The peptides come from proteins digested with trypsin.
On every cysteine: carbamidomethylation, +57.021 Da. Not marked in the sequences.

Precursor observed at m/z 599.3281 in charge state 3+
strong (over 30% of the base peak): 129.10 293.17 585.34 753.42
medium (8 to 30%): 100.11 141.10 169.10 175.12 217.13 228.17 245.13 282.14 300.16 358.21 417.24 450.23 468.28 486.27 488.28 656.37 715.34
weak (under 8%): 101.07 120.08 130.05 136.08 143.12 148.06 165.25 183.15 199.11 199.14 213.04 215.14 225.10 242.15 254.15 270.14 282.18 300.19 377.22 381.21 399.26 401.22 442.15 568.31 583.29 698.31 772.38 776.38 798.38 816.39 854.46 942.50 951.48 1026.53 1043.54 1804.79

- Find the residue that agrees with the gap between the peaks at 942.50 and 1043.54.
  The interval measures 101.04 and matches threonine (T), residue mass 101.05.

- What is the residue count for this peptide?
  Number of residues: 16.

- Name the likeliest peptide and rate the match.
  {"VKPFLQNDTPAPAIER": 0.98}

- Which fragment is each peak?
  y5 585.34, y7 753.42, y5^2 293.17, internal PA 169.10, y1 175.12, internal PA-CO 141.10, internal PF 245.13, y6 656.37, internal PFLQND 715.34, b2 228.17, y4 488.28, internal PF-CO 217.13, internal PFL 358.21, y3 417.24, internal TPA 270.14, y8 854.46, y7^2 377.22, b9 1043.54, y5-NH3 568.31, Imm-F 120.08, b8 942.50, internal LQ 242.15, y9-H2O 951.48, Imm-Q 101.07, b9-NH3 1026.53, internal TP 199.11

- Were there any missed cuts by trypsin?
  No.

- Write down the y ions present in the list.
  y1, y3, y4, y5, y6, y7 and y8.